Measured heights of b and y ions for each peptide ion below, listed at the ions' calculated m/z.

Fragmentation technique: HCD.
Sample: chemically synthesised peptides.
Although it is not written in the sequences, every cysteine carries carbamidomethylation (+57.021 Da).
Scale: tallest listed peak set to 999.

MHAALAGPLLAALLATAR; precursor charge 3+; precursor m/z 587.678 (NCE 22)
175.119 40 y1
246.156 110 y2
347.204 300 y3
375.192 210 b8 2+
418.241 789 y4
431.734 230 b9 2+
488.276 569 b10 2+
523.794 699 b11 2+
531.325 669 y5
559.313 999 b12 2+
595.302 30 b6
615.855 689 b13 2+
644.409 410 y6
652.324 150 b7
672.397 200 b14 2+
707.916 140 b15 2+
715.446 430 y7
786.483 460 y8
862.460 350 b9
899.567 120 y9
975.544 40 b10
1117.619 140 b12
1230.703 40 b13

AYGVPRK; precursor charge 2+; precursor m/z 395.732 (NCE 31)
235.108 120 b2
278.682 20 y5 2+
292.129 120 b3
360.214 140 y6 2+
400.267 320 y3
499.335 50 y4
556.357 999 y5
719.420 70 y6

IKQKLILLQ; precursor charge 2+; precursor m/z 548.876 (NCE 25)
147.076 999 y1
242.186 290 b2
260.160 470 y2
362.758 10 b6 2+
370.245 90 b3
373.245 180 y3
419.300 100 b7 2+
475.842 370 b8 2+
486.329 70 y4
492.334 430 y8 2+
498.340 70 b4
599.413 40 y5
611.424 100 b5
724.508 240 b6
727.508 80 y6
837.592 350 b7
855.566 400 y7
950.676 519 b8
983.661 20 y8

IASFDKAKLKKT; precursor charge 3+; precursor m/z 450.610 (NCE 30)
120.066 20 y1
185.128 240 b2
248.160 180 y2
272.160 10 b3
376.255 50 y3
408.787 60 y7 2+
466.300 60 y8 2+
489.340 40 y4
539.835 120 y9 2+
583.351 889 y10 2+
617.434 40 y5
618.869 999 y11 2+
688.472 60 y6
816.567 40 y7
861.483 40 b8
931.594 50 y8

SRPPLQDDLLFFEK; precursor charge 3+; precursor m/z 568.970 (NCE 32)
147.113 195 y1
219.627 244 b4 2+
244.140 463 b2
276.155 244 y2
340.198 219 b6 2+
341.193 585 b3
342.192 146 y5 2+
397.711 24 b7 2+
423.224 512 y3
438.246 49 b4
455.225 49 b8 2+
511.767 195 b9 2+
551.330 999 b5
570.292 853 y4
679.389 171 b6
683.376 755 y5
731.385 146 y12 2+
794.416 97 b7
796.460 268 y6
909.442 560 b8
911.487 244 y7
1022.527 219 b9
1026.514 512 y8
1135.611 49 b10
1154.573 73 y9

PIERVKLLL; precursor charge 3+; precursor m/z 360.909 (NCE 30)
132.102 999 y1
211.144 180 b2
245.186 320 y2
248.648 60 b4 2+
362.229 529 b6 2+
418.771 859 b7 2+
435.792 260 y7 2+
475.313 210 b8 2+
492.334 340 y8 2+
496.288 130 b4
595.356 110 b5
723.451 689 b6
836.535 250 b7
870.577 80 y7

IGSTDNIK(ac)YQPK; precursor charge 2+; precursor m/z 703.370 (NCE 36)
147.113 130 y1
171.113 340 b2
244.166 999 y2
258.145 90 b3
372.224 160 y3
474.219 60 b5
535.287 380 y4
588.262 90 b6
701.346 50 b7
705.393 739 y5
818.477 200 y6
871.452 20 b8
932.520 210 y7
1047.547 200 y8
1148.595 90 y9
1235.627 50 y10
1292.648 190 y11

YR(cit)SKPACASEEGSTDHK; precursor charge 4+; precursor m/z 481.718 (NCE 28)
142.589 60 y2 2+
147.113 100 y1
200.103 20 y3 2+
250.627 150 y4 2+
284.172 669 y2
294.143 310 y5 2+
321.156 290 b2
322.654 410 y6 2+
387.175 120 y7 2+
399.199 260 y3
408.188 70 b3
432.705 70 b7 2+
451.696 60 y8 2+
463.530 120 y13 3+
468.224 160 b8 2+
495.212 130 y9 2+
500.246 509 y4
506.228 70 y14 3+
511.740 200 b9 2+
530.731 110 y10 2+
535.239 559 y15 3+
576.261 310 b10 2+
587.278 420 y5
587.600 50 y16 3+
610.746 130 y11 2+
640.782 60 b11 2+
644.300 999 y6
669.293 50 b12 2+
694.791 969 y13 2+
758.838 20 y14 2+
773.342 330 y7
802.354 40 y15 2+
902.385 130 y8
935.440 30 b8
989.417 130 y9
1022.472 20 b9
1060.454 50 y10

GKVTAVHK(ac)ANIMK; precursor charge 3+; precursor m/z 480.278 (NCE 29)
147.113 270 y1
186.124 440 b2
278.153 170 y2
285.192 150 b3
347.206 30 b7 2+
373.715 20 y6 2+
386.240 10 b4
391.237 20 y3
432.259 50 b8 2+
442.245 330 y7 2+
457.277 40 b5
467.777 20 b9 2+
491.779 160 y8 2+
505.280 40 y4
524.799 250 b10 2+
527.297 170 y9 2+
556.345 50 b6
576.317 160 y5
577.821 709 y10 2+
581.341 100 b11 2+
627.355 999 y11 2+
693.404 30 b7
746.423 250 y6
883.482 230 y7
982.550 50 y8
1048.590 40 b10
1053.587 60 y9
1161.674 20 b11

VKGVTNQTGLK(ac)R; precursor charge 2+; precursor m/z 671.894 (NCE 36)
175.119 120 y1
228.171 130 b2
285.192 130 b3
345.224 50 y2
384.261 20 b4
458.309 20 y3
515.330 130 y4
599.351 30 b6
616.378 210 y5
622.359 330 y11 2+
727.410 50 b7
744.436 140 y6
858.479 250 y7
959.527 619 y8
1058.595 120 y9
1115.617 999 y10

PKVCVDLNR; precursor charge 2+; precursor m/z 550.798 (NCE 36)
175.119 190 y1
226.155 360 b2
289.162 30 y2
325.223 200 b3
402.246 320 y3
485.254 10 b4
502.271 180 y8 2+
517.273 120 y4
616.341 150 y5
699.349 20 b6
776.372 769 y6
875.440 999 y7
1003.535 150 y8

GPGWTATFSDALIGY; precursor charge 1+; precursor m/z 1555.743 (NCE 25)
499.230 20 b5
570.267 40 b6
671.315 70 b7
818.383 140 b8
885.435 30 y8
905.415 60 b9
986.483 40 y9
1020.442 220 b10
1057.520 40 y10
1091.479 200 b11
1158.568 40 y11
1204.563 500 b12
1317.647 999 b13
1374.669 150 b14
1401.668 20 y13

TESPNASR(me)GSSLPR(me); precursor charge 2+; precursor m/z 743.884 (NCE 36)
189.135 260 y1
231.098 320 b2
286.187 220 y2
318.130 140 b3
399.271 50 y3
479.775 70 y9 2+
486.303 60 y4
585.323 90 y11 2+
628.839 999 y12 2+
630.357 330 y6
1201.581 230 b12

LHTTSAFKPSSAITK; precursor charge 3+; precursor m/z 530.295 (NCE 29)
147.113 160 y1
248.160 200 y2
251.150 639 b2
352.198 519 b3
361.245 40 y3
416.250 70 y8 2+
489.785 10 y9 2+
519.314 50 y5
525.303 130 y10 2+
540.278 30 b5
568.819 60 y11 2+
579.301 10 b11 2+
606.346 100 y6
611.315 160 b6
614.820 50 b12 2+
619.343 130 y12 2+
669.867 729 y13 2+
671.362 70 b13 2+
703.398 999 y7
721.886 10 b14 2+
738.396 60 y14 2+
758.383 200 b7
831.493 60 y8
886.478 40 b8
978.562 50 y9
1136.631 10 y11